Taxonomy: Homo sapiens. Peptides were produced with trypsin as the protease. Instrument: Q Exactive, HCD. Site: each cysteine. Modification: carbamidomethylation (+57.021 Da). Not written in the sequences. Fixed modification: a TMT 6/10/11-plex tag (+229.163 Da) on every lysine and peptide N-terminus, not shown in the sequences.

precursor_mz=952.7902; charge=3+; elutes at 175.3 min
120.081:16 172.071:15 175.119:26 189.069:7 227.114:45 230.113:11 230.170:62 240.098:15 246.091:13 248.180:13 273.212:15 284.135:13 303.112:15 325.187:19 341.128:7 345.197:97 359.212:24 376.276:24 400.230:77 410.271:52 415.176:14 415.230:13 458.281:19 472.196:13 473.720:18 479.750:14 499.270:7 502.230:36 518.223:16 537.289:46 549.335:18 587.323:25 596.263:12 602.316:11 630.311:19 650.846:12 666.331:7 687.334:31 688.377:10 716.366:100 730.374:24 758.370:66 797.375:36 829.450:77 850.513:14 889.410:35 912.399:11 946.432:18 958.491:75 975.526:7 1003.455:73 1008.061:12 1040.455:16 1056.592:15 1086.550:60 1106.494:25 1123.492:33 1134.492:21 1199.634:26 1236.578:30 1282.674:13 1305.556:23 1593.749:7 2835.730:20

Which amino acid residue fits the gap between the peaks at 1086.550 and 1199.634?
The gap equals 113.084 and corresponds to leucine or isoleucine (L/I), which has a residue mass of 113.084.

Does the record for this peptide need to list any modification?
Yes. Reportable: oxidation on M13.

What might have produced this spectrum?
- EVEELEQLTQQLM[Oxidation]QDMEHPQR (prob. 99%)

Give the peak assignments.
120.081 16 n/a
172.071 15 n/a
175.119 26 y1
189.069 7 n/a
227.114 45 n/a
230.113 11 n/a
230.170 62 intact tag
240.098 15 n/a
246.091 13 n/a
248.180 13 n/a
273.212 15 n/a
284.135 13 n/a
303.112 15 n/a
325.187 19 n/a
341.128 7 n/a
345.197 97 n/a
359.212 24 b1
376.276 24 n/a
400.230 77 y3
410.271 52 n/a
415.176 14 n/a
415.230 13 n/a
458.281 19 b2
472.196 13 n/a
473.720 18 n/a
479.750 14 n/a
499.270 7 n/a
502.230 36 n/a
518.223 16 n/a
537.289 46 y4
549.335 18 n/a
587.323 25 b3
596.263 12 n/a
602.316 11 n/a
630.311 19 n/a
650.846 12 n/a
666.331 7 y5
687.334 31 n/a
688.377 10 n/a
716.366 100 b4
730.374 24 n/a
758.370 66 n/a
797.375 36 y6
829.450 77 b5
850.513 14 n/a
889.410 35 n/a
912.399 11 y7
946.432 18 n/a
958.491 75 b6
975.526 7 n/a
1003.455 73 n/a
1008.061 12 n/a
1040.455 16 y8
1056.592 15 n/a
1086.550 60 b7
1106.494 25 n/a
1123.492 33 y9-CH4SO
1134.492 21 n/a
1199.634 26 b8
1236.578 30 y10-CH4SO
1282.674 13 b9-H2O
1305.556 23 n/a
1593.749 7 y13-CH4SO
2835.730 20 n/a

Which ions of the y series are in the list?
y1, y3, y4, y5, y6, y7 and y8.

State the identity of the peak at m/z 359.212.
The peak at m/z 359.212 comes from b1, that is, the first residue (E), charge 1+.

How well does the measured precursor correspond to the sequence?
Error in ppm: -5.1 (calculated m/z 952.7950).

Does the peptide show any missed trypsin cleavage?
None were missed.